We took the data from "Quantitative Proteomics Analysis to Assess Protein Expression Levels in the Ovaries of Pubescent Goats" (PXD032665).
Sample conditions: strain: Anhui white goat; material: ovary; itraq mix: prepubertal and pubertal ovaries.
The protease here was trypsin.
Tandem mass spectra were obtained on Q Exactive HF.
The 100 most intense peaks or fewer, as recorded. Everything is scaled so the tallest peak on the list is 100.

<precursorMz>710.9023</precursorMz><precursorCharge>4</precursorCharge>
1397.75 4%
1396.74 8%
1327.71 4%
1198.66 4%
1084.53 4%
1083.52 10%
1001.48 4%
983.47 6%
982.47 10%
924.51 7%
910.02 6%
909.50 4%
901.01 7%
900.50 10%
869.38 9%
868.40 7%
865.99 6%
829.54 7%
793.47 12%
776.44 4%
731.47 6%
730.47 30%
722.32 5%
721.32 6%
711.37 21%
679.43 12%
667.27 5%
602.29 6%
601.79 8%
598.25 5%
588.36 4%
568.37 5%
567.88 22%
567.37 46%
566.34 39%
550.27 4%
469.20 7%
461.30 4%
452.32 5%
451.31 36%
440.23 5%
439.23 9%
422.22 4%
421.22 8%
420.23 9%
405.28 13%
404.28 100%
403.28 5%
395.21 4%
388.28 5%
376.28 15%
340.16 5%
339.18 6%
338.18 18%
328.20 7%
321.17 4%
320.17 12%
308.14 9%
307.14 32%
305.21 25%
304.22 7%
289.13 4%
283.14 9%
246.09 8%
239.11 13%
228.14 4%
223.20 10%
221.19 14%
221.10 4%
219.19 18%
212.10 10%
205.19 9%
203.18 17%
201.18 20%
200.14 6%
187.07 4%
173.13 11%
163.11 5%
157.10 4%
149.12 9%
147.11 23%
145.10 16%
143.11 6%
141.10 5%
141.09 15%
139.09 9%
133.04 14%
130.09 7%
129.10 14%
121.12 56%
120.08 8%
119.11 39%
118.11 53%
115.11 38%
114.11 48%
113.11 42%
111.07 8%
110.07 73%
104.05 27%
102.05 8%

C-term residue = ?
Lysine, symbol K.

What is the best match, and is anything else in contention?
[+304.2054]-VPSIK[+304.2054]PNAGEESVMNLDK[+304.2054]
Reliability: high, 99%
Next best: none close

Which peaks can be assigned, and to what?
102.05 immonium E; 104.05 immonium M; 113.11 reporter ion; 114.11 reporter ion; 115.11 reporter ion; 118.11 reporter ion; 119.11 reporter ion; 121.12 reporter ion; 283.14 PNA internal; 305.21 intact tag; 376.28 a(1); 404.28 b(1); 405.28 b(1) 13C; 451.31 y(1); 452.32 y(1) 13C; 469.20 PNAGE internal; 566.34 y(2); 567.37 b(5)(2+); 567.88 b(5)(2+) 13C; 568.37 b(5)(2+) 13C2; 588.36 b(3); 679.43 y(3); 730.47 PSIK[+304.2054] internal; 731.47 PSIK[+304.2054] internal 13C; 776.44 y(4)-NH3; 793.47 y(4); 865.99 b(11)(2+); 900.50 b(12)-H2O(2+); 901.01 b(12)-H2O(2+) 13C; 909.50 b(12)(2+); 924.51 y(5)